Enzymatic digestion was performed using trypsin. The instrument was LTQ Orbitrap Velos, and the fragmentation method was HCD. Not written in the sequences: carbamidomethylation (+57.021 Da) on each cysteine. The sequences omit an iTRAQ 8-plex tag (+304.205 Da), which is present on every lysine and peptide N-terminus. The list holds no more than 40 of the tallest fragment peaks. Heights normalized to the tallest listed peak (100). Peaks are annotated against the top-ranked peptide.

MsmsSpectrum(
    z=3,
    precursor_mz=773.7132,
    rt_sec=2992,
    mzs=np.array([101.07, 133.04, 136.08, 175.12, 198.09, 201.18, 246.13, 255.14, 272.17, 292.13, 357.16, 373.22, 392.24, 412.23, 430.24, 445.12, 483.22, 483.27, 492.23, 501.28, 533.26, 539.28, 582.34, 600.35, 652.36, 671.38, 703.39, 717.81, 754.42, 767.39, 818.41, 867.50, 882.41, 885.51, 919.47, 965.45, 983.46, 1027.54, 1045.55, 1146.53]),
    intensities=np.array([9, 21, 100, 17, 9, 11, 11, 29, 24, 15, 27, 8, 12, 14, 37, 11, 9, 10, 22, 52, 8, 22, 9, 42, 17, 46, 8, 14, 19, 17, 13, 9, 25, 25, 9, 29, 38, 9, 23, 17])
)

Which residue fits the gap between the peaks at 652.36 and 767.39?
The spacing of 115.03 matches aspartate (D), whose residue mass is 115.03.

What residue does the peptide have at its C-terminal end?
That is arginine (R).

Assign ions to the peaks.
  175.12 y1+ +R
  272.17 y2+ +P
  373.22 y3+ +T
  430.24 y4+ +G
  501.28 y5+ +A
  600.35 y6+ +V
  671.38 y7+ +A
  885.51 y9+ +LT
  1045.55 y10+ +C
  392.24 b1+ +S
  539.28 b2+ +M[+15.9949]
  652.36 b3+ +I
  767.39 b4+ +D
  882.41 b5+ +D
  983.46 b6+ +T
  1146.53 b7+ +Y
  255.14 y2-NH3+
  412.23 y4-H2O+
  582.34 y6-H2O+
  754.42 y8-H2O+
  867.50 y9-H2O+
  1027.54 y10-H2O+
  703.39 b4-CH4SO+
  818.41 b5-CH4SO+
  919.47 b6-CH4SO+
  965.45 b6-H2O+
  292.13 YQ internal
  101.07 imm Q
  133.04 imm C(cam)
  136.08 imm Y

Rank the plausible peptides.
SM[+15.9949]IDDTYQCLTAVAGTPR
Certainty: 99%